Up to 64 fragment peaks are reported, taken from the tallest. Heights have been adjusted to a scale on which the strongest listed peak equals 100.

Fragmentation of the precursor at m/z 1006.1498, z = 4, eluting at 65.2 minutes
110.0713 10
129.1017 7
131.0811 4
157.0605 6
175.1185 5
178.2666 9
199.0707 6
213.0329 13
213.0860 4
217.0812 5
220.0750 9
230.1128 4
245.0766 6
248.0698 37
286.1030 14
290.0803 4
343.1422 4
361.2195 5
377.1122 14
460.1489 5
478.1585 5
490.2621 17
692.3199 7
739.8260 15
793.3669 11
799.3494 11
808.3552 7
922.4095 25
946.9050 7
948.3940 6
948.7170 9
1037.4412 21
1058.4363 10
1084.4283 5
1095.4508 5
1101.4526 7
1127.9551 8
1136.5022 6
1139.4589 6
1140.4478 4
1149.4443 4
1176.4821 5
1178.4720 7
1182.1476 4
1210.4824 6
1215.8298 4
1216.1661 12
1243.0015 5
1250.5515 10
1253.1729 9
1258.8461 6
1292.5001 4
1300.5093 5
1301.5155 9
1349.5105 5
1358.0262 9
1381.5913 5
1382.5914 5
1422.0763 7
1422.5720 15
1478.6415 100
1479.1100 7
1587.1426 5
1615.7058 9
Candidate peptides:
1) SC(cam)ETQDESEIKDDETSC(cam)DNYHPMNVDETSDEVSR (99%)
Modified residues: carbamidomethylation on C2 and carbamidomethylation on C17
Formula: C157H241N45O73S3
Precursor mass error: +0.2 ppm
Explained intensity: 77%
Cleavages seen: 24 of 33
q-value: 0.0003
Organism: Saccharomyces cerevisiae
Identified fragments:
- y1, 175.1185
- y3, 361.2195
- y4, 490.2621
- y6, 692.3199
- y7, 793.3669
- y8, 922.4095
- y9, 1037.4412
- y10, 1136.5022
- y11, 1250.5515
- y12, 1381.5913
- y13, 1478.6415
- y13++, 739.8260
- y14, 1615.7058
- y14++, 808.3552
- y16++, 946.9050
- y18++, 1084.4283
- y19++, 1127.9551
- y20++, 1178.4720
- y21++, 1243.0015
- y22++, 1300.5093
- y23++, 1358.0262
- y24++, 1422.0763
- y24+++, 948.3940
- y29+++, 1139.4589
- y30+++, 1182.1476
- y31+++, 1215.8298
- y32+++, 1258.8461
- b2, 248.0698
- b3, 377.1122
- b4, 478.1585
- b12, 1422.5720
- y14-H2O++, 799.3494
- y23-NH3++, 1349.5105
- b4-H2O, 460.1489
- a2, 220.0750
- int(ES-H2O), 199.0707
- int(ES), 217.0812
- int(TQ), 230.1128
- int(DE), 245.0766
- int(C(cam)E), 290.0803
- int(PMN), 343.1422
- immonium H, 110.0713
- y31+++ isotope, 1216.1661
- y12 isotope, 1382.5914

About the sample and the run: The sample analysed here came from Saccharomyces cerevisiae. Sample conditions: material: recombinant full-length Sgo1 with condensin holo-complex; treatment: BS3 crosslinking; extract: gel band, GluC then trypsin digest. The digesting enzyme was trypsin. Instrument: Orbitrap Fusion Lumos.